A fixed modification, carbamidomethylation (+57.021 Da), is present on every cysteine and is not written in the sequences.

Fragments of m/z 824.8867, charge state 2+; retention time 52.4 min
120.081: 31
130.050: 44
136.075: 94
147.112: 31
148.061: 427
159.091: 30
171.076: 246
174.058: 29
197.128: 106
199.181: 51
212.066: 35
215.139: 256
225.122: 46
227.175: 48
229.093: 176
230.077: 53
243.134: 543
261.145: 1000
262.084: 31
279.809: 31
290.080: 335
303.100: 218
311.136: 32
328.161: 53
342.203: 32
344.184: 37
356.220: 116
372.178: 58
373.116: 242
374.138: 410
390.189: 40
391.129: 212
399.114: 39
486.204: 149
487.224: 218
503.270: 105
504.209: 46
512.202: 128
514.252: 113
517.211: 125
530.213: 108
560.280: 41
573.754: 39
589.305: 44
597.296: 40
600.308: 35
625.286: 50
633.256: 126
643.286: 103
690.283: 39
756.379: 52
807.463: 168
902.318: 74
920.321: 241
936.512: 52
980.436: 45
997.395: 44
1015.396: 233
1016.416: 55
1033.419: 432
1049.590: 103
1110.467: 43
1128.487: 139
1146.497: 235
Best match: (+43.01)-DMTLEGDDLILEIE - more likely than not, 75%
Marked peaks:
* 130.050 = y1-H2O
* 148.061 = y1
* 197.128 = internal-TL-H2O
* 199.181 = internal-LI-CO
* 215.139 = internal-TL
* 227.175 = internal-LI
* 243.134 = y2-H2O
* 261.145 = y2
* 262.084 = a2
* 290.080 = b2
* 342.203 = internal-DLI
* 344.184 = internal-TLE
* 356.220 = internal-ILE
* 372.178 = y3-H2O
* 373.116 = b3-H2O
* 390.189 = y3
* 391.129 = b3
* 486.204 = b4-H2O
* 503.270 = y4
* 504.209 = b4
* 633.256 = b5
* 690.283 = b6
* 902.318 = b8-H2O
* 920.321 = b8
* 1015.396 = b9-H2O
* 1033.419 = b9
* 1128.487 = b10-H2O
* 1146.497 = b10

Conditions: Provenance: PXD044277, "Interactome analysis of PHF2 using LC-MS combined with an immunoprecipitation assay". This sample is of Homo sapiens origin. Sample conditions: strain: HepG2; material: cells; genotype: overexpression of Flag/SBP-tagged PHF2; extract: streptavidin affinity pull-down; treatment: bait: Flag/SBP-PHF2. Digest: trypsin. Spectra were acquired by HCD fragmentation; the instrument was Q Exactive.